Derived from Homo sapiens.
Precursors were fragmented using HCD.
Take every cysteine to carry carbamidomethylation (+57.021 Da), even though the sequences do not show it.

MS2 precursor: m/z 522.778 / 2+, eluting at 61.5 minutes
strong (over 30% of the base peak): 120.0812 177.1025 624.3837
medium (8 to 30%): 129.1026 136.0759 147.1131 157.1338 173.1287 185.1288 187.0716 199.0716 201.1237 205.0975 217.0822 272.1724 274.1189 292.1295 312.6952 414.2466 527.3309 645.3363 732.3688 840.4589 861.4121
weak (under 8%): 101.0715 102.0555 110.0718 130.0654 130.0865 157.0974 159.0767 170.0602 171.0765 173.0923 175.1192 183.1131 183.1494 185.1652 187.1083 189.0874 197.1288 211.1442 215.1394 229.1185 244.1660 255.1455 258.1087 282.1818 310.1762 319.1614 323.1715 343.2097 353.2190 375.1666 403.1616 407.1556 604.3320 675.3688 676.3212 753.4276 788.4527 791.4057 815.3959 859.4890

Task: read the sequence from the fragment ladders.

The precursor at m/z 522.778 with charge 2+ has a neutral mass of 1043.541 Da.

We read the y series from the C-terminus, starting from water plus a proton (19.018):
y1 175.1192: +156.1014 = R
y2 272.1724: +97.0532 = P
y3 343.2097: +71.0373 = A
y4 414.2466: +71.0369 = A
y5 527.3309: +113.0843 = L/I
y6 624.3837: +97.0528 = P
y7 753.4276: +129.0439 = E
y8 840.4589: +87.0313 = S
Mass difference, last y ion to MH+: 204.09 = a gap consistent with F + G

The b series is read from the N-terminus and starts from a proton (1.007):
b2 205.0975: +204.0902 = a gap consistent with F + G
b3 292.1295: +87.0320 = S

Together the steps give [gap 204.0902]SEPLAAPR, with each open stretch written as its mass. Mass does not tell L from I, so L stands for either.

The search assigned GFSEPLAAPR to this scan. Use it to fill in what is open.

204.0902: GF, 204.090 by calculation
Whole peptide: calculated 1043.540 Da, measured 1043.541.

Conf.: 99%
Fragment ions: imm(E) (102.0555), imm(F) (120.0812), int LA-CO (157.1338), y1 (175.1192), a2 (177.1025), int PL-CO (183.1494), int LA (185.1288), int SE-CO (189.0874), int SE-H2O (199.0716), b2 (205.0975), int PL (211.1442), int SE (217.0822), y2-NH3 (255.1455), y2 (272.1724), b3-H2O (274.1189), int PLA (282.1818), b3 (292.1295), y6++ (312.6952), y3 (343.2097), int PLAA (353.2190), b4-H2O (403.1616), y4 (414.2466), y5 (527.3309), y6 (624.3837), y7 (753.4276), y8 (840.4589)